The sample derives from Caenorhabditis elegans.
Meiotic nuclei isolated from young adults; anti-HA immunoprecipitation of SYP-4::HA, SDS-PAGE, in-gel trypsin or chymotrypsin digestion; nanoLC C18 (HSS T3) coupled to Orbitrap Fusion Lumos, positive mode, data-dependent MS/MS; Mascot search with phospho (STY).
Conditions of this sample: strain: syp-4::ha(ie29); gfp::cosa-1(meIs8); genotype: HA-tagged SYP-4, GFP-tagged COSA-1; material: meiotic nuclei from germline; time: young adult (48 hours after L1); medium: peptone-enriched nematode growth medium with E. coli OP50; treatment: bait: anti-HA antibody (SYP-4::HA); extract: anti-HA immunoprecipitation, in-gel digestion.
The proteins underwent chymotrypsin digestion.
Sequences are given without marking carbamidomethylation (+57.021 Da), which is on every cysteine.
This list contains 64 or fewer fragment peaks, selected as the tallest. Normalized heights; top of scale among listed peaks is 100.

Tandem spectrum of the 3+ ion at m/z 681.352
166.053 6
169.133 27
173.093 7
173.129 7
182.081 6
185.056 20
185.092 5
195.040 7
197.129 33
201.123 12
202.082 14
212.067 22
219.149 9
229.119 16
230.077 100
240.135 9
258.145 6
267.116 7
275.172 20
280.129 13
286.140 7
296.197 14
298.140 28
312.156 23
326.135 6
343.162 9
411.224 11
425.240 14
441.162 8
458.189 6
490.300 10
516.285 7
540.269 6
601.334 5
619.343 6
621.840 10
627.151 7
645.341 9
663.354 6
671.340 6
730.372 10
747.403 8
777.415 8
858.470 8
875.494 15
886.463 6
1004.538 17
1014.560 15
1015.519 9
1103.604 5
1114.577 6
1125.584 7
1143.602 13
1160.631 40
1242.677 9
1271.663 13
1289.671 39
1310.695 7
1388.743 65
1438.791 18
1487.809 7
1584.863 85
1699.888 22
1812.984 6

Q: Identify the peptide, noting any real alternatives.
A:
1. DNIDPVVEGVEKQESKKQ | 99%

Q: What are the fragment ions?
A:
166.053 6 unknown
169.133 27 PV-CO internal
173.093 7 unknown
173.129 7 unknown
182.081 6 unknown
185.056 20 unknown
185.092 5 unknown
195.040 7 unknown
197.129 33 PV internal
201.123 12 ID-CO internal
202.082 14 a2
212.067 22 b2-H2O
219.149 9 unknown
229.119 16 ID internal
230.077 100 b2
240.135 9 unknown
258.145 6 y2-NH3
267.116 7 unknown
275.172 20 y2
280.129 13 unknown
286.140 7 VEG internal
296.197 14 PVV internal
298.140 28 unknown
312.156 23 DPV internal
326.135 6 b3-NH3
343.162 9 b3
411.224 11 DPVV internal
425.240 14 IDPV internal
441.162 8 b4-NH3
458.189 6 b4
490.300 10 y4
516.285 7 unknown
540.269 6 unknown
601.334 5 y5-H2O
619.343 6 y5
621.840 10 unknown
627.151 7 unknown
645.341 9 y11(2+)
663.354 6 unknown
671.340 6 unknown
730.372 10 y6-NH3
747.403 8 y6
777.415 8 unknown
858.470 8 y7-NH3
875.494 15 y7
886.463 6 unknown
1004.538 17 y8
1014.560 15 unknown
1015.519 9 unknown
1103.604 5 y9
1114.577 6 unknown
1125.584 7 unknown
1143.602 13 y10-NH3
1160.631 40 y10
1242.677 9 unknown
1271.663 13 y11-H2O
1289.671 39 y11
1310.695 7 unknown
1388.743 65 y12
1438.791 18 unknown
1487.809 7 y13
1584.863 85 y14
1699.888 22 y15
1812.984 6 y16

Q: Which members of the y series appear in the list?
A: y2, y4, y5, y6, y7, y8, y9, y10, y11, y12, y13, y14, y15 and y16.

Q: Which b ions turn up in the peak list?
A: b2, b3 and b4.

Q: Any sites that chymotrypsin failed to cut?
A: None.

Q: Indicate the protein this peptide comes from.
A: F-ATPase gamma subunit (CELE_Y69A2AR.18, Q95XJ0), residues 78 to 95.